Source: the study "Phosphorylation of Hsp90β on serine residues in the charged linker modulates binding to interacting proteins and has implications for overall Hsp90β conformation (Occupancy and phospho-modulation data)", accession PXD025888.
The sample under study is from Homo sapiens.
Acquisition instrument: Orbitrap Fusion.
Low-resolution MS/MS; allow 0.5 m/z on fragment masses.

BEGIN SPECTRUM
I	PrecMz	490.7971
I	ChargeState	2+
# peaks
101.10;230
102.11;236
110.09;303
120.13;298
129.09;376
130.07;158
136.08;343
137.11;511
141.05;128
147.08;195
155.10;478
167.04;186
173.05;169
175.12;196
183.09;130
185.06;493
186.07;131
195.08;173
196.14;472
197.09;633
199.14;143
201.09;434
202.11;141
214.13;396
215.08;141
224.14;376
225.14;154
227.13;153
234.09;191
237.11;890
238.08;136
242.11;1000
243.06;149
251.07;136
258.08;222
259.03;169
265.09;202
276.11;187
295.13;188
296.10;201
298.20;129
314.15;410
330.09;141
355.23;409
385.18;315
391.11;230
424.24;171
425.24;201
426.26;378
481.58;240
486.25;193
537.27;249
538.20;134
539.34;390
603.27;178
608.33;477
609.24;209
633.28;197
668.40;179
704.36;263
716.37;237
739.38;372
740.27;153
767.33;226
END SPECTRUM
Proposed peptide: QLAELAISK(+8) [0.99]
PTMs: a heavy SILAC label on K9
Theoretical neutral mass: 979.5793 Da
Mass error: +0.3 ppm
Explained intensity: 36%
Backbone bonds with an ion: 6 of 8
Taxon: Homo sapiens
Neutral mass: 979.580 Da
Peaks accounted for: 101.10 (a1); 137.11 (y1-H2O); 155.10 (y1); 214.13 (a2); 224.14 (b2-H2O); 242.11 (y2 or b2); 295.13 (b3-H2O); 296.10 (b3-NH3); 355.23 (y3); 424.24 (b4-H2O); 426.26 (y4); 537.27 (b5-H2O); 539.34 (y5); 608.33 (b6-H2O); 609.24 (b6-H2O isotope); 668.40 (y6); 739.38 (y7); 740.27 (y7 isotope)